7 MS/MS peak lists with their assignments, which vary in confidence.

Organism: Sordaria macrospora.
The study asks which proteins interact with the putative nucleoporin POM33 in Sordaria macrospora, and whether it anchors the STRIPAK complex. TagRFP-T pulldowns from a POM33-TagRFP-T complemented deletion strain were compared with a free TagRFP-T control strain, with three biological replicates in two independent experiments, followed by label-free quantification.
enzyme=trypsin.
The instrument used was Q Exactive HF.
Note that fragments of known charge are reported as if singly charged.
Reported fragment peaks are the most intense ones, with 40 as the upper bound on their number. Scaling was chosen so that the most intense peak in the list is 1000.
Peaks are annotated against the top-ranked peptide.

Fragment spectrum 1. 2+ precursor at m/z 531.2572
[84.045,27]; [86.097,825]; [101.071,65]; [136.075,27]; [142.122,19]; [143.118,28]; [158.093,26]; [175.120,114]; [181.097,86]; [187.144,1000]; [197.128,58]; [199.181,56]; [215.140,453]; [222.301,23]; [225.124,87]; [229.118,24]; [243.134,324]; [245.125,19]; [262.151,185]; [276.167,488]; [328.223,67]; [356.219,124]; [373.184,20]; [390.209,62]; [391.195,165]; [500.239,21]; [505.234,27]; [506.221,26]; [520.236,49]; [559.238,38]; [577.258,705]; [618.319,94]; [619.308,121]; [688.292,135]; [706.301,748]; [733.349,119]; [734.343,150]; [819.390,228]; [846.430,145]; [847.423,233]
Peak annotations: 175.12 y(1); 276.17 y(2); 391.20 y(3); 619.31 y(5); 819.39 y(7); 243.13 b(2); 158.09 y(1)-NH3; 373.18 y(3)-H2O; 225.12 b(2)-H2O; 215.14 a(2); 84.05 immonium E-H2O; 86.10 immonium L/I
Best candidate: ELEAEVDTR [0.75]

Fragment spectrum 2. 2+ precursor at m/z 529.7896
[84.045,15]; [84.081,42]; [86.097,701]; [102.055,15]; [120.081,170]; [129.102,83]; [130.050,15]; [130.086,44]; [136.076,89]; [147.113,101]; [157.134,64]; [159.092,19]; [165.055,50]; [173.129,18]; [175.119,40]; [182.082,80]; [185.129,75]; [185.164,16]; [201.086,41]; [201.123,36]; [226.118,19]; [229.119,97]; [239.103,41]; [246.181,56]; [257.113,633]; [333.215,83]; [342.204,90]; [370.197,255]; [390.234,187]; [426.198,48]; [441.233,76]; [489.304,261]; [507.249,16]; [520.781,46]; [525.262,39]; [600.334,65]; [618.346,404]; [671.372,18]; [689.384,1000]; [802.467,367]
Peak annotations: -
Best candidate: no confident match

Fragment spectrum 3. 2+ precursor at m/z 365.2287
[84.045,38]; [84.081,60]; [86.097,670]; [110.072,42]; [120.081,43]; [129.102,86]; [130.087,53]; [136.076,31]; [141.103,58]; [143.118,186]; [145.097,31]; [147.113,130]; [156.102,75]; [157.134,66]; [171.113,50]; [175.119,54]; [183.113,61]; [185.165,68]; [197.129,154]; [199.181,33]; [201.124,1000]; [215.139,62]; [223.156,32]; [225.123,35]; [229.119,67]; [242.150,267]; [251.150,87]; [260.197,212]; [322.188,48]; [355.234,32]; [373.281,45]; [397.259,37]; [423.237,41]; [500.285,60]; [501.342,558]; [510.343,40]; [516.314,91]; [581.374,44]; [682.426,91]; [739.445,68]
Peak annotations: 147.11 y(1); 260.20 y(2); 373.28 y(3); 501.34 y(5); 229.12 b(2); 129.10 y(1)-H2O; 130.09 y(1)-NH3; 201.12 a(2); 143.12 int IG-CO; 171.11 int IG; 242.15 int IGA; 355.23 int IGAI; 84.08 immonium K-NH3; 86.10 immonium L/I
Best candidate: DIGAILK [0.55]

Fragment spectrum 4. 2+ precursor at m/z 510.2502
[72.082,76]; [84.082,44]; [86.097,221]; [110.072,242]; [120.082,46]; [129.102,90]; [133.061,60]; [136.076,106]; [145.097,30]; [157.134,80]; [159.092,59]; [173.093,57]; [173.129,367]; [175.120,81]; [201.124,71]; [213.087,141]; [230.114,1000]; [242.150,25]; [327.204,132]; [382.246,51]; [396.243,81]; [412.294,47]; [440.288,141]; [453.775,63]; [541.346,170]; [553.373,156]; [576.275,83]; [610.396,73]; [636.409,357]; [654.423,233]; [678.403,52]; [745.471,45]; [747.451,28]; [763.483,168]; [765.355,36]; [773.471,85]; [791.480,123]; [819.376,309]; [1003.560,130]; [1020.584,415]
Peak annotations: 175.12 y(1); 576.28 y(5); 819.38 y(7); 201.12 b(2); 173.13 a(2); 86.10 immonium L/I; 159.09 immonium W
Best candidate: SIGWTQGDR [0.35]

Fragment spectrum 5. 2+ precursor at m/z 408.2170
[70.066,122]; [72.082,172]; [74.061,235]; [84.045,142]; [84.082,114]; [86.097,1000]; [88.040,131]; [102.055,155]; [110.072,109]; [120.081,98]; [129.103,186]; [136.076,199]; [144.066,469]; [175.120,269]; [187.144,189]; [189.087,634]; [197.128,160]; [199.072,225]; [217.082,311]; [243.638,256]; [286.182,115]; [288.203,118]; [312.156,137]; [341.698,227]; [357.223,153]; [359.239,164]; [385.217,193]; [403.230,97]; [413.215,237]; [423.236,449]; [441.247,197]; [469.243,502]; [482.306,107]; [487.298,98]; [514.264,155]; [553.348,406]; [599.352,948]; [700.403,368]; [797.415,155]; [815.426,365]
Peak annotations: 175.12 y(1); 288.20 y(2); 403.23 y(3); 599.35 y(5); 217.08 b(2); 385.22 y(3)-H2O; 199.07 b(2)-H2O; 74.06 a(1); 189.09 a(2); 815.43 p; 197.13 int VP; 312.16 int DVP; 70.07 immonium P; 72.08 immonium V; 86.10 immonium L/I; 88.04 immonium D
Best candidate: TDVPDLR [0.55]

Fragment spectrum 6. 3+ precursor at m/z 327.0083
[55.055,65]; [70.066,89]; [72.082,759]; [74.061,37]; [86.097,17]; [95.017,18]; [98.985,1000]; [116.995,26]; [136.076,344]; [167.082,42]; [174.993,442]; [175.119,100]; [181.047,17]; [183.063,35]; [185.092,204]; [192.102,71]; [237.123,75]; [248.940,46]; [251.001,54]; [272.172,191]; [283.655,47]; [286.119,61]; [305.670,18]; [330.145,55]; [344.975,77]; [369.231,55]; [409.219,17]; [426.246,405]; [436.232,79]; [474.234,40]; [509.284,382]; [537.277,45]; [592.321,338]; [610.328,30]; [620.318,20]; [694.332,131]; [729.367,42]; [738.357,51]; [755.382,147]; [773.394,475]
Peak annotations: -
Best candidate: no confident match

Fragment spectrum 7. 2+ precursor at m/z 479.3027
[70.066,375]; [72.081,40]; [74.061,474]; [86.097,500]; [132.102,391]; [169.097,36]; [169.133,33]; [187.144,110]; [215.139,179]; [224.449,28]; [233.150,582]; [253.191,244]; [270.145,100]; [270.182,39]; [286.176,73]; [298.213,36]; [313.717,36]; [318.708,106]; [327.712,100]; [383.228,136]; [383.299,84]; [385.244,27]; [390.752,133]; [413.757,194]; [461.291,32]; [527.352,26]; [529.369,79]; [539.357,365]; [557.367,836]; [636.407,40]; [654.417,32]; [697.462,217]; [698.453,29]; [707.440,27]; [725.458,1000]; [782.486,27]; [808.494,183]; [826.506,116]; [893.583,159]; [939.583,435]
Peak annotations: -
Best candidate: no peptide assigned